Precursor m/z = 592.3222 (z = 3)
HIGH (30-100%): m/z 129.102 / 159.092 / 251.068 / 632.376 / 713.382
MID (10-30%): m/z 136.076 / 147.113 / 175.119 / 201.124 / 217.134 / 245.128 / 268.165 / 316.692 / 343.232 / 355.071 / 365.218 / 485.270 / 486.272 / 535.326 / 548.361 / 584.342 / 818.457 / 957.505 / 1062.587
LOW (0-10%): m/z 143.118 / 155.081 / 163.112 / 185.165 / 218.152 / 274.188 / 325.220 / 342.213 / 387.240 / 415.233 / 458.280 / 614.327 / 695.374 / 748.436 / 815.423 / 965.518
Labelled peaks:
| m/z | ion |
|---|---|
| 147.113 | y1 |
| 218.152 | y2 |
| 365.218 | y3 |
| 535.326 | y5 |
| 268.165 | y5^2+ |
| 632.376 | y6 |
| 316.692 | y6^2+ |
| 818.457 | y7 |
| 965.518 | y8 |
| 1062.587 | y9 |
| 485.270 | b5 |
| 584.342 | b6 |
| 713.382 | b7 |
| 957.505 | b9 |
| 129.102 | y1-H2O |
| 201.124 | y2-NH3 |
| 695.374 | b7-H2O |
| 155.081 | PG internal |
| 217.134 | PF-CO internal |
| 245.128 | PF internal |
| 415.233 | PGLF internal |
| 486.272 | PGLFA internal |
| 159.092 | imm. W |
Best candidate: AAKVDVEPFWPGLFAK
Posterior probability: 0.99
Elemental formula: C87H127N19O21 | Calculated monoisotopic mass: 1773.9454 Da | Precursor error: -0.3 ppm | Intensity explained: 74% | Bond coverage: 10 of 15

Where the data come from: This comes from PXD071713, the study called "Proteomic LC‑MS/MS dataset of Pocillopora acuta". Sample species: Pocillopora acuta. The study asks which coral proteins change at the onset of metamorphosis, from swimming planula to the metamorphosis-committed settler (stage 4). Pools of larvae from distinct brooding Pocillopora acuta parent colonies were sampled at both stages to consider maternal carry-over effects. The sample was digested using trypsin. Fragmentation was carried out by HCD, with Q Exactive HF as the instrument.